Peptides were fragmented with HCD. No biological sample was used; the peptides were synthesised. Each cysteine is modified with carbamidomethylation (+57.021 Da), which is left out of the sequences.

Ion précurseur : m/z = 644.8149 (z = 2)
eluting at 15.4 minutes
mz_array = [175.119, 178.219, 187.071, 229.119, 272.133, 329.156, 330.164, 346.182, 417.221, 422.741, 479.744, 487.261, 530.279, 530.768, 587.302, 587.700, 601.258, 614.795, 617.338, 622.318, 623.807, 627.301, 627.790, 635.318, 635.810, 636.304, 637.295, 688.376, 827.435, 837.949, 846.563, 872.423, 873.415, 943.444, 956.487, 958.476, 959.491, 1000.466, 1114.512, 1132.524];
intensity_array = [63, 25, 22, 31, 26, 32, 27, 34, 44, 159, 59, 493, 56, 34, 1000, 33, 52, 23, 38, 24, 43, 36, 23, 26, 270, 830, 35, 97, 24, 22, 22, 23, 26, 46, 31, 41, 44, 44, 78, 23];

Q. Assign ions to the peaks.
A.
- 175.119: y1
- 187.071: b2
- 272.133: y2-NH3
- 329.156: y3-NH3
- 346.182: y3
- 417.221: y4
- 422.741: y8²⁺
- 487.261: y9²⁺
- 587.302: y11²⁺
- 601.258: b5
- 617.338: y6
- 635.810: precursor-H2O²⁺
- 636.304: precursor-NH3²⁺
- 688.376: y7
- 827.435: y8-NH3
- 872.423: b8
- 943.444: b9
- 956.487: y9-NH3
- 1000.466: b10
- 1114.512: b11

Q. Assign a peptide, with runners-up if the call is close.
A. DAEERASLAGNR
Estimated confidence: confident
Next best: none close

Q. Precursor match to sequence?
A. Theoretical m/z = 644.8156, thus error = -1.2 ppm.